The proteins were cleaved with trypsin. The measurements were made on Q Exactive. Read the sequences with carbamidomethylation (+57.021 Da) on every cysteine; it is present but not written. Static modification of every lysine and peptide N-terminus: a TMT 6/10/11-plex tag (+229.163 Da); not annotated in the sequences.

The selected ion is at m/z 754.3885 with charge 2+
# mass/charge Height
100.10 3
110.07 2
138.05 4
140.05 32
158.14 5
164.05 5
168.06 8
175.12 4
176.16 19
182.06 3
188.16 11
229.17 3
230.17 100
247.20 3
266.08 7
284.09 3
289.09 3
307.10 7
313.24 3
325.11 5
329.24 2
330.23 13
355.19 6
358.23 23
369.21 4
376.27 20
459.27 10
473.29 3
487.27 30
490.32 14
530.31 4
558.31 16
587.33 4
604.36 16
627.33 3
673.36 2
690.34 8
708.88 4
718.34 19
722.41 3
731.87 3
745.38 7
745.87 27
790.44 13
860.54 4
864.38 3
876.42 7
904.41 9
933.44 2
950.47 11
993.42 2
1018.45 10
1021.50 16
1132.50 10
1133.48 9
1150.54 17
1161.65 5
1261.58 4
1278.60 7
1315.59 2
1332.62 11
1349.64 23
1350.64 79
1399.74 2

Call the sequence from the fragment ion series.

The precursor has m/z 754.3885 and charge 2+, which gives a neutral mass of 1506.762 Da.

y ions: C-terminus first, starting mass water plus a proton (19.018):
y1 376.27: +357.25 = K(+229.16)
y2 490.32: +114.05 = N
y3 604.36: +114.04 = N
y4 790.44: +186.08 = W
y5 950.47: +160.03 = C(+57.02)
y6 1021.50: +71.03 = A
y7 1150.54: +129.04 = E
Subtracting the last y ion from MH+: 357.23 = Q with the terminal +229.16

The b ladder begins at 1.007 (a proton) and is read from the N-terminus:
b1 358.23: +357.22 = Q with the terminal +229.16
b2 487.27: +129.04 = E
b3 558.31: +71.04 = A
b4 718.34: +160.03 = C(+57.02)
b5 904.41: +186.07 = W
b6 1018.45: +114.04 = N
b7 1132.50: +114.05 = N
Step from the last b ion to MH+ less water: 357.26 = K(+229.16)

The spectrum matches QEACWNNK, whose calculated mass is 1506.765 Da.

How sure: 99%
Ions assigned: intact tag at 230.17, a1 at 330.23, b1 at 358.23, y1 at 376.27, a2 at 459.27, y2-NH3 at 473.29, b2 at 487.27, y2 at 490.32, a3 at 530.31, b3 at 558.31, y3-NH3 at 587.33, y3 at 604.36, a4 at 690.34, b4 at 718.34, parent-H2O^2+ at 745.38, parent-NH3^2+ at 745.87, y4 at 790.44, a5 at 876.42, b5 at 904.41, y5-NH3 at 933.44, y5 at 950.47, b6 at 1018.45, y6 at 1021.50, b7 at 1132.50, y7 at 1150.54